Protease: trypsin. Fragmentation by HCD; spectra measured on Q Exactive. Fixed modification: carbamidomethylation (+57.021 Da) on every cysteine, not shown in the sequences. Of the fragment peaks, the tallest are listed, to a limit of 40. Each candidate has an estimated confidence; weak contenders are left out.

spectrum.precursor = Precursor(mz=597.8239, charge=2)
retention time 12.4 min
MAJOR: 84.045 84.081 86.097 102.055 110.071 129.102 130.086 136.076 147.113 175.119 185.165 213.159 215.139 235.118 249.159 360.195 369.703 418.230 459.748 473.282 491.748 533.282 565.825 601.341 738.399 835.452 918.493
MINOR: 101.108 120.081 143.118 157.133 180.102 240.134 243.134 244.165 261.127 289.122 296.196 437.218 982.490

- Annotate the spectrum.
  immonium L/I 86.097, y7 835.452, b2 213.159, y6(2+) 369.703, a2 185.165, immonium H 110.071, y1 175.119, y7(2+) 418.230, y5 601.341, prec-64(2+) 565.825, y8-64 918.493, y8-64(2+) 459.748, internal PH 235.118, y4 473.282, b3 360.195, y6 738.399, y8(2+) 491.748, immonium Q-17 84.045, y8 982.490, internal IM[Oxidation] 261.127, b3-64 296.196

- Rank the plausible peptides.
  VIM[Oxidation]PHQANIR (0.99)

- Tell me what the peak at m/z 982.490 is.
  Peak m/z 982.490 -> y8: the last 8 residues (MPHQANIR), charge 1+.